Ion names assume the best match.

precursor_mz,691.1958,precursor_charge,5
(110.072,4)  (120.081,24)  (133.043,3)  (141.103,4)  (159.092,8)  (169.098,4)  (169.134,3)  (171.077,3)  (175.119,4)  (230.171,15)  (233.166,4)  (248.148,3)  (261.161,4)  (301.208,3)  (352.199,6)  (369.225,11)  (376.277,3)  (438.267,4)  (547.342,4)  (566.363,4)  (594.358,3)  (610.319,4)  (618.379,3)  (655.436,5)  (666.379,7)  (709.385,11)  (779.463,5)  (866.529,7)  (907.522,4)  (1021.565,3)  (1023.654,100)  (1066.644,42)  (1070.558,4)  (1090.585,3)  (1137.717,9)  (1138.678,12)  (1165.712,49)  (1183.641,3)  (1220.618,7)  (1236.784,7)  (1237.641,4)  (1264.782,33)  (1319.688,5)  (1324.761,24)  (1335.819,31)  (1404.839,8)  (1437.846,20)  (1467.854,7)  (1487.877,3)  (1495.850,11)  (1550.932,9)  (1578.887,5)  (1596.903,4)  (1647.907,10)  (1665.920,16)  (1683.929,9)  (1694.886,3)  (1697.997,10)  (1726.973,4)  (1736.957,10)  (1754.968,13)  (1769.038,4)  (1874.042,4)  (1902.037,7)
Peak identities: [(175.119, "y1 +R"), (369.225, "y3 +PP"), (1023.654, "y7"), (1138.678, "y8 +D"), (1324.761, "y9 +W"), (1437.846, "y10 +L"), (1550.932, "y11 +L"), (1697.997, "y12 +F"), (1769.038, "y13 +A"), (301.208, "b1 +(tmt)-A"), (438.267, "b2 +H"), (248.148, "b3++ +G"), (594.358, "b4 +V"), (709.385, "b5 +D"), (1066.644, "b6 +K(tmt)"), (1165.712, "b7 +V"), (1264.782, "b8 +V"), (1335.819, "b9 +A"), (1495.850, "b10 +C(cam)"), (1596.903, "b11 +T"), (1683.929, "b12 +S"), (1754.968, "b13 +A"), (1902.037, "b14 +F"), (352.199, "y3-NH3"), (1578.887, "b11-H2O"), (1665.920, "b12-H2O"), (1736.957, "b13-H2O"), (566.363, "a4"), (1137.717, "a7"), (1236.784, "a8"), (1467.854, "a10"), (1726.973, "a13"), (1874.042, "a14"), (233.166, "int FL-CO"), (261.161, "int FL"), (655.436, "int PTK(tmt)V"), (110.072, "immonium H"), (120.081, "immonium F"), (133.043, "immonium C(cam)"), (159.092, "immonium W"), (230.171, "tag ion")]
Plausible peptides:
1. (tmt)-AHGVDK(tmt)VVAC(cam)TSAFLLWDPTK(tmt)VPPR [very high, 99%]
Elemental formula: C150[13C]12H258N37[15N]3O40S; Mass error: +0.2 ppm; Backbone bonds with an ion: 20 of 24; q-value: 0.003; From protein: Flavin reductase (NADPH) (BLVRB, P30043); Residues: 100-124; Species: Homo sapiens; Residues the ladder does not order: P19-V22

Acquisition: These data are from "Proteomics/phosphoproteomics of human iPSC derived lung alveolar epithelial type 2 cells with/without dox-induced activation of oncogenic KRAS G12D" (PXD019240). Derived from Homo sapiens. The sample: strain: iPSC line with NKX2-1 GFP and SFTPC tdTomato reporters; material: iPSC-derived alveolar epithelial type 2 cells; genotype: doxycycline-inducible KRAS G12D in AAVS1; extract: whole proteome; tmt mix: doxycycline vs vehicle. Digest: trypsin. The spectra were recorded on Q Exactive HF-X. Where isotope peaks gave a fragment's charge, it was converted to its singly charged m/z.